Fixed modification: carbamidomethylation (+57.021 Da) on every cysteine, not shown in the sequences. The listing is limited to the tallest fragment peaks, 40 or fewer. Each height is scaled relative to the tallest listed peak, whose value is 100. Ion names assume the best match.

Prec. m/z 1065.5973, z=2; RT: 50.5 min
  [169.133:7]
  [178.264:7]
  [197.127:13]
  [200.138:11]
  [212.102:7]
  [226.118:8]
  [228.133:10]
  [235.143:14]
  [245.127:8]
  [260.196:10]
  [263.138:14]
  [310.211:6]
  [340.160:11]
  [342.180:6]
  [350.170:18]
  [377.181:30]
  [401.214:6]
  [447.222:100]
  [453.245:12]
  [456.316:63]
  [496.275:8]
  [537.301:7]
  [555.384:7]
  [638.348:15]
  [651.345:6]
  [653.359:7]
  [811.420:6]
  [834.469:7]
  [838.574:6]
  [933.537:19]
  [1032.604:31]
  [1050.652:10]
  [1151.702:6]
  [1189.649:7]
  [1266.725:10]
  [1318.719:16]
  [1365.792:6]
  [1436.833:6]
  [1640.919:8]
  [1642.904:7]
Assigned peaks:
235.143	a2
245.127	b2-18
260.196	y2
263.138	b2
310.211	int LVP
377.181	b3
456.316	y4
496.275	int PDGLL
555.384	y5
838.574	y8
1050.652	y10
1151.702	y11
1266.725	y12
1365.792	y13
1436.833	y14
1640.919	y16
Shortlist:
- YVNIGFAVDTPDGLLVPVIK, probability 99%
PTMs: none
Calculated monoisotopic mass: 2129.1772 Da
Error: +1.3 ppm
Bonds covered: 12 of 19
Observed mass: 2129.180 Da

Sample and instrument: The proteins underwent trypsin digestion. Instrument: Orbitrap Fusion Lumos; fragmentation: HCD.